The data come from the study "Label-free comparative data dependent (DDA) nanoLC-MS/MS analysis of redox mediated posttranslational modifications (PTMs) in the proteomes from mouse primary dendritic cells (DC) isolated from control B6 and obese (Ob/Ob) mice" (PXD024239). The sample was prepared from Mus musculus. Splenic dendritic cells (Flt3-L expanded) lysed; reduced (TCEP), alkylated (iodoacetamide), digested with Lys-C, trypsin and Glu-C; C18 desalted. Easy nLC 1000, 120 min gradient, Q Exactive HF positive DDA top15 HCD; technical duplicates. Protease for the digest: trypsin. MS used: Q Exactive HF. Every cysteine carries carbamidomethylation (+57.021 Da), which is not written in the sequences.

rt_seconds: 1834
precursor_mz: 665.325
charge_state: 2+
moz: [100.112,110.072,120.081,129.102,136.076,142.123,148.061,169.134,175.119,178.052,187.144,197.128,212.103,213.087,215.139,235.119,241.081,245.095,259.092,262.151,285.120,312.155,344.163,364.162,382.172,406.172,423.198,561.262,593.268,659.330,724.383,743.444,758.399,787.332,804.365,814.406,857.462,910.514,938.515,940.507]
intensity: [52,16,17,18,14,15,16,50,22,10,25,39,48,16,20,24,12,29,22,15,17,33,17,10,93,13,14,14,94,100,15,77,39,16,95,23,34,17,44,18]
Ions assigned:
ion	m/z
y1 +E	148.06
y2 +H	285.12
y3 +P	382.17
y5 +PN	593.27
y7 +PN	804.37
b2 +LT	215.14
y3-H2O	364.16
y7-NH3	787.33
b2-H2O	197.13
b3-H2O	312.16
a2	187.14
internal PNPN	423.20
H immonium	110.07
Call: LTDPVPNPNPHE [0.99]
Mods: none; Chemical formula: C58H88N16O20; Bond coverage: 6 of 11; Protein: 1-phosphatidylinositol 4,5-bisphosphate phosphodiesterase gamma-2 (Plcg2, Q8CIH5); Protein's organism: Mus musculus; Specificity: one end was not made by the enzyme